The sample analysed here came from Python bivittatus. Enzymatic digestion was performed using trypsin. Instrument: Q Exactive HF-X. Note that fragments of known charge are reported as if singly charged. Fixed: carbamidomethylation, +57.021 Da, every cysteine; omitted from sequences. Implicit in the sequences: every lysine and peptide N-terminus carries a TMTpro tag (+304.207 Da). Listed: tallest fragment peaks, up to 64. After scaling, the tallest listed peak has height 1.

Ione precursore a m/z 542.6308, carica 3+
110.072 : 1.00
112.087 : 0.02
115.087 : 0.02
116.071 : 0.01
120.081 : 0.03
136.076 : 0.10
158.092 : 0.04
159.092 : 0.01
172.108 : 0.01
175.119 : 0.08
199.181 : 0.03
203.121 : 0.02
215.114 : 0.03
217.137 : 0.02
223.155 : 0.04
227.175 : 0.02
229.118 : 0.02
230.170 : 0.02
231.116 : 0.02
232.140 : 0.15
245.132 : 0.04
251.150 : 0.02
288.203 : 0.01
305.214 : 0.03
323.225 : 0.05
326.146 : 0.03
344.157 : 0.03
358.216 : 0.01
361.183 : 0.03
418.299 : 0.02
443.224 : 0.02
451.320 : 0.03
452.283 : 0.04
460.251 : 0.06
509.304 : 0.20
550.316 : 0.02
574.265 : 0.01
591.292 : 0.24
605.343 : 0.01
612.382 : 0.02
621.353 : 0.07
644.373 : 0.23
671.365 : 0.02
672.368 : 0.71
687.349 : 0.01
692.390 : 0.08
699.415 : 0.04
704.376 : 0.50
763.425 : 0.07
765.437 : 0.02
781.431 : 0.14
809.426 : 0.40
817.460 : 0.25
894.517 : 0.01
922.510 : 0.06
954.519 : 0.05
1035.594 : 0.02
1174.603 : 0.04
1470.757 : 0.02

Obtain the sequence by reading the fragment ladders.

Taking the precursor at m/z 542.6308 with its charge of 3+, we get a neutral mass of 1624.871 Da.

Beginning at water plus a proton (19.018), read the y ions from the C-terminus:
y1 175.119: +156.101 = R
y2 232.140: +57.021 = G
y3 361.183: +129.043 = E
y4 460.251: +99.068 = V
y5 591.292: +131.041 = M
y6 704.376: +113.084 = L/I
y7 817.460: +113.084 = L/I
y8 954.519: +137.059 = H
y10 1174.603: +220.084 = tentatively G + Y, order unknown
Between the last y ion and the whole peptide (MH+): 451.27 = F with the terminal +304.21

b series (read from the N-terminus; start 1.007, a proton):
b1 452.283: +451.276 = F with the terminal +304.21
b2 509.304: +57.021 = G
b3 672.368: +163.064 = Y
b4 809.426: +137.058 = H
b5 922.510: +113.084 = L/I
b6 1035.594: +113.084 = L/I

Peptide match FGYHIIMVEGR; calc. mass 1624.872 Da. The mass differences alone cannot distinguish L from I.

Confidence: almost certain, 99%
Peak assignments: [(110.072, "imm(H)"), (112.087, "imm(R-NH3)"), (120.081, "imm(F)"), (136.076, "imm(Y)"), (158.092, "y1-NH3"), (175.119, "y1"), (199.181, "internal-II-CO"), (203.121, "internal-MV-CO"), (215.114, "y2-NH3"), (217.137, "internal-IM-CO"), (223.155, "internal-HI-CO"), (227.175, "internal-II"), (229.118, "internal-VE"), (231.116, "internal-MV"), (232.140, "y2"), (245.132, "internal-IM"), (251.150, "internal-HI"), (305.214, "tag ion"), (344.157, "y3-NH3"), (358.216, "internal-IIM"), (361.183, "y3"), (443.224, "y4-NH3"), (452.283, "b1"), (460.251, "y4"), (509.304, "b2"), (574.265, "y5-NH3"), (591.292, "y5"), (644.373, "a3"), (672.368, "b3"), (687.349, "y6-NH3"), (704.376, "y6"), (781.431, "a4"), (809.426, "b4"), (817.460, "y7"), (894.517, "a5"), (922.510, "b5"), (954.519, "y8"), (1035.594, "b6"), (1174.603, "y10")]